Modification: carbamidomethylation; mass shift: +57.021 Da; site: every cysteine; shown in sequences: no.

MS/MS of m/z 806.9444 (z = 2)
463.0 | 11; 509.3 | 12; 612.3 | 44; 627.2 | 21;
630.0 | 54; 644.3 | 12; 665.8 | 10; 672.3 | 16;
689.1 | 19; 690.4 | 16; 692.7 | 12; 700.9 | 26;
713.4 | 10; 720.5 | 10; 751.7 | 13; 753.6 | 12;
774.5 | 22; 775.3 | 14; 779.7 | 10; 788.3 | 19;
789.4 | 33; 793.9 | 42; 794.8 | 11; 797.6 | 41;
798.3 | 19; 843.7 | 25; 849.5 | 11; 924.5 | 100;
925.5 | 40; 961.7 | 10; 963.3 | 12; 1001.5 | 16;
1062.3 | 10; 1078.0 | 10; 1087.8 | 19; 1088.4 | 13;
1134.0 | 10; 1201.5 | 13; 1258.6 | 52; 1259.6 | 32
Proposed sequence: VLAQNYPNTPGLAVR
ID confidence: 99%
Precursor error: +0.6 ppm | Bonds covered: 5 of 14 | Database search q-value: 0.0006 | From protein: TPM domain-containing protein (KP509_33G026500, A0A8T2QN19) | Precursor neutral mass: 1611.874 Da | Residues the ladder does not order: V1-L2, A3-Q4, N5-Y6, P7-N8, P10-R15
Annotation:
y9+ 924.5
y6+ 612.3
precursor-H2O++ 797.6
y9+ isotope 925.5
y13++ 700.9
b6-NH3+ 672.3
b9+ 1001.5
y11+ 1201.5
b5-NH3+ 509.3
y9++ 463.0
y7+ 713.4

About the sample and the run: The sample under study is from Ceratopteris richardii. Sample conditions: run type: fraction series; material: frond extract; extract: native extract, size exclusion chromatography. Proteolytic enzyme: trypsin. Data were collected on Orbitrap Fusion. Fragment m/z values are accurate only to about 0.5.